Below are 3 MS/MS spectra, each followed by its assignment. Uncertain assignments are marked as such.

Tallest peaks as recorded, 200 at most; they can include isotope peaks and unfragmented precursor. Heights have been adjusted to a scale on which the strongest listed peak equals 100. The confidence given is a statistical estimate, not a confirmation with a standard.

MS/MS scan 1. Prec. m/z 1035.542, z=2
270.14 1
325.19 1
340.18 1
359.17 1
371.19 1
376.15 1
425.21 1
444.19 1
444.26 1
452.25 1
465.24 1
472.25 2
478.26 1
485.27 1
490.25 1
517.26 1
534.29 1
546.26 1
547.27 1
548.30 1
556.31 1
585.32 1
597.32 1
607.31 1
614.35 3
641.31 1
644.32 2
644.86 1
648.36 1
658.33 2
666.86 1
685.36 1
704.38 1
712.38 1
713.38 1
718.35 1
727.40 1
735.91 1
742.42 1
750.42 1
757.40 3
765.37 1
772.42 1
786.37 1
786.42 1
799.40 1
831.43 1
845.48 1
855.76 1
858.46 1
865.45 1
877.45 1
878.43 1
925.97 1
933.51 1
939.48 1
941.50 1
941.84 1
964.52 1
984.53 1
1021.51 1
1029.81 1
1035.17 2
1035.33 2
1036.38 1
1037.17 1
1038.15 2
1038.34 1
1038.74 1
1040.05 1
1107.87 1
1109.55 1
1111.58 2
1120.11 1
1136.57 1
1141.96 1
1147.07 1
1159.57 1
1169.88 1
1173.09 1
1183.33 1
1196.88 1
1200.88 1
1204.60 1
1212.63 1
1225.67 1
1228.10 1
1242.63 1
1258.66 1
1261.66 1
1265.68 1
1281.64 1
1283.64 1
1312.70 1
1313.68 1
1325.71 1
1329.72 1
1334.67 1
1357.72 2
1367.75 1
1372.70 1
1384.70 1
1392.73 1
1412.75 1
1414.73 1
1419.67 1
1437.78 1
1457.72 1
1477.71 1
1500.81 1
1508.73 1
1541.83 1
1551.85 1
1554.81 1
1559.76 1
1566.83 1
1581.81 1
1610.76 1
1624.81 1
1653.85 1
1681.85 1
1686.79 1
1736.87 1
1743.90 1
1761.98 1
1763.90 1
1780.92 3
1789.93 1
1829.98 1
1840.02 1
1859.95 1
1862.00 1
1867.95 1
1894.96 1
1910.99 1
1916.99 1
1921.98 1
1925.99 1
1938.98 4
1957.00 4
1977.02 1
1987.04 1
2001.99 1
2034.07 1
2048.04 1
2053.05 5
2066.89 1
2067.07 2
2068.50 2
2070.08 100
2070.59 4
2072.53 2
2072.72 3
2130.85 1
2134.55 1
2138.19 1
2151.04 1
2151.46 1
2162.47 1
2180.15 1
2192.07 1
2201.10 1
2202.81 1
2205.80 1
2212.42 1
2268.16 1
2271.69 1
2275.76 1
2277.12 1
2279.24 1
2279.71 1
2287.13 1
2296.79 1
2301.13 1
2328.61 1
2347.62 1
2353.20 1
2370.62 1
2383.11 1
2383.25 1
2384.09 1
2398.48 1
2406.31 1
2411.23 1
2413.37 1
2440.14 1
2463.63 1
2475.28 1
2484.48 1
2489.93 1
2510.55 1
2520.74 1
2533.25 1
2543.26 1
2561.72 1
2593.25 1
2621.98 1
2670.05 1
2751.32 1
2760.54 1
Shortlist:
  IPNFWVTTFVNHPQVSAL (confidence 99%)
Modifications: none
Elemental formula: C99H144N24O25
Calculated mass: 2069.0734 Da
Order taken from the database: N11-H12, P13-Q14
Ions assigned: 614.35 [y6], 865.45 [y8], 964.52 [y9], 1111.58 [y10], 1212.63 [y11], 1313.68 [y12], 1412.75 [y13], 1859.95 [y16], 1957.00 [y17], 325.19 [b3], 472.25 [b4], 658.33 [b5], 757.40 [b6], 858.46 [b7], 1681.85 [b14], 1780.92 [b15], 1867.95 [b16], 1938.98 [b17], 597.32 [y6-NH3], 1581.81 [y14-NH3], 641.31 [b5-NH3], 1763.90 [b15-NH3], 925.97 [b16-NH3(2+)], 444.26 [a4], 1653.85 [a14], 1910.99 [a17], 2070.08 [parent]

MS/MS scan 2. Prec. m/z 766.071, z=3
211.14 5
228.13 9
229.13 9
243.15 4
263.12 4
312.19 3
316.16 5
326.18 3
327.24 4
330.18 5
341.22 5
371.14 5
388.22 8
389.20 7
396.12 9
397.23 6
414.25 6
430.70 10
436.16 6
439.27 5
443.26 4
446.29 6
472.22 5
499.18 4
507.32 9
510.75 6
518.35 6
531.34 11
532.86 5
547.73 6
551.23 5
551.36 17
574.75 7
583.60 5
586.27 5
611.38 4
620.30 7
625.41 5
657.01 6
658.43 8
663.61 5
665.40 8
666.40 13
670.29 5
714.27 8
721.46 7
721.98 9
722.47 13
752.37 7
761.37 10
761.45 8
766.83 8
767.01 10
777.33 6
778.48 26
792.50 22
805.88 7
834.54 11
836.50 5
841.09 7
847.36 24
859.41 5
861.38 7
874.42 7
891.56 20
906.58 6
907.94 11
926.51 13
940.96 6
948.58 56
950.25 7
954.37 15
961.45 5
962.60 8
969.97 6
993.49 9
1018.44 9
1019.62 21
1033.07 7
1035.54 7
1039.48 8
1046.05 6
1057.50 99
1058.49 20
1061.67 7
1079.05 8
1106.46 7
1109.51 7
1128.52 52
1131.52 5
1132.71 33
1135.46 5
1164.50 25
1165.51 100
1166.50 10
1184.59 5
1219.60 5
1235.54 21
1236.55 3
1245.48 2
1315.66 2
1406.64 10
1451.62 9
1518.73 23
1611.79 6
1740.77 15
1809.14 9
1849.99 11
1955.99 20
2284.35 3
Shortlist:
  LNLPINIIGLAPLC[Carbamidomethyl]ENM[Dioxidation]PSGK (confidence 90%)
Modifications: carbamidomethylation on C14 and dioxidation on M17
Elemental formula: C100H170N26O31S2
Calculated mass: 2295.1967 Da
Order taken from the database: L1-N2, P4-I5, P12-L13, C14-M17, P18-K21
Ions assigned: 388.22 [y4], 954.37 [y8], 1164.50 [y10], 1235.54 [y11], 1518.73 [y14], 1955.99 [y18], 228.13 [b2], 341.22 [b3], 551.36 [b5], 665.40 [b6], 778.48 [b7], 891.56 [b8], 948.58 [b9], 1061.67 [b10], 1132.71 [b11], 969.97 [y18-NH3(2+)], 761.45 [b7-NH3]

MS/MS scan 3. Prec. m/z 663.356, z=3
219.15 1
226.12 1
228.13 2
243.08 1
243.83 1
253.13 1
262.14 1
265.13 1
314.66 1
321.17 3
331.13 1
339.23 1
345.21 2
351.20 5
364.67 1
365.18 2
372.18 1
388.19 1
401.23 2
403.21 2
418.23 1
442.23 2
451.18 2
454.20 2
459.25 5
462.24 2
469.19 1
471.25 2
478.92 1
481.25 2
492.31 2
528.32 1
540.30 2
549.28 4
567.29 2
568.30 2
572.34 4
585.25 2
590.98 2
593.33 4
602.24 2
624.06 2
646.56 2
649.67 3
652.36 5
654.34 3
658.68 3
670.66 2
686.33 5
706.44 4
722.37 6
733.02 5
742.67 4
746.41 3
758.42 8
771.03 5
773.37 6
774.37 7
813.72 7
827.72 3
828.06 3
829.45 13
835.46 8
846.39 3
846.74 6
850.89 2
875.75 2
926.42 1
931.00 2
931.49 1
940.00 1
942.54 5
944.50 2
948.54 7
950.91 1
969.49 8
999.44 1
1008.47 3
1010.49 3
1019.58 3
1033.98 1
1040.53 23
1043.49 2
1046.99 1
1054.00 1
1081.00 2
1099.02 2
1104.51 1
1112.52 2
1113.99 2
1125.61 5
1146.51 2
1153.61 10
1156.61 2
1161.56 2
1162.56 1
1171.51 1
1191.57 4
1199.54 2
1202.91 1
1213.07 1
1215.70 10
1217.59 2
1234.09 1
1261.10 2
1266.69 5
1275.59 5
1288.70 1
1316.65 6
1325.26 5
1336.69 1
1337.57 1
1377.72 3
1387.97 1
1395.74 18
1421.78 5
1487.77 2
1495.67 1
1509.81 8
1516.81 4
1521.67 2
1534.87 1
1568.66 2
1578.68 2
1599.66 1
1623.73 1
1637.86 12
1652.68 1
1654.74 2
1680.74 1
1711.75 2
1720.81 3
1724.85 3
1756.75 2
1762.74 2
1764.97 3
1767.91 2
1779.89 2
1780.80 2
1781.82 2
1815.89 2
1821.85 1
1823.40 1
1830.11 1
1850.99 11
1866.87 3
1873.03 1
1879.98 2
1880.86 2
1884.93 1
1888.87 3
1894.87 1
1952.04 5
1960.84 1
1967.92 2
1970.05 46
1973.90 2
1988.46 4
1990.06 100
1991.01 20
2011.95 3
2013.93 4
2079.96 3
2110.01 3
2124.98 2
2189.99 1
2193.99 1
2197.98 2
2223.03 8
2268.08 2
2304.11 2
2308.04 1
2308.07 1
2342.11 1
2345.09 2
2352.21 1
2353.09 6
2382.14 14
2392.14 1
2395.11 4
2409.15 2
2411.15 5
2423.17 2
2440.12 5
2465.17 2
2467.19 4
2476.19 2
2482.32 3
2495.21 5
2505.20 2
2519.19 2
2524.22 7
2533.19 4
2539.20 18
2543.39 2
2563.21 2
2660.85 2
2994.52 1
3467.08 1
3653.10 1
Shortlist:
  HST[Dehydrated]QIHSPVAIIELEFGK (confidence 45%)
  HS[Dehydrated]TQIHSPVAIIELEFGK (confidence 30%)
  HSTQIHS[Dehydrated]PVAIIELEFGK (confidence 15%)
  another sequence or form (confidence 10%)
The site of the modification is ambiguous.
Ions assigned (top candidate): 351.20 [y3], 593.33 [y5], 722.37 [y6], 835.46 [y7], 418.23 [y7(2+)], 948.54 [y8], 1019.58 [y9], 1215.70 [y11], 1850.99 [y17], 549.28 [b5], 686.33 [b6], 773.37 [b7], 969.49 [b9], 1040.53 [b10], 1153.61 [b11], 1266.69 [b12], 1395.74 [b13], 1637.86 [b15], 1421.78 [y13-H2O], 1534.87 [y14-H2O], 568.30 [b11-H2O(2+)], 1377.72 [b13-H2O], 1767.91 [b16-NH3], 1125.61 [a11], 462.24 [int T[Dehydrated]QIH]

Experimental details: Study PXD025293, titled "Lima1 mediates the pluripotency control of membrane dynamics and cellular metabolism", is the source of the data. Material from Mus musculus was analysed. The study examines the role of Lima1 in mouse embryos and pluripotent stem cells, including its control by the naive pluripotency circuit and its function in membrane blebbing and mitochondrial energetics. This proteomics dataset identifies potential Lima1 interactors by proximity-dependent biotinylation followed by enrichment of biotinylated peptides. Peptides were produced with trypsin as the protease. Spectra were acquired on timsTOF Pro. Where isotope peaks gave a fragment's charge, it was converted to its singly charged m/z.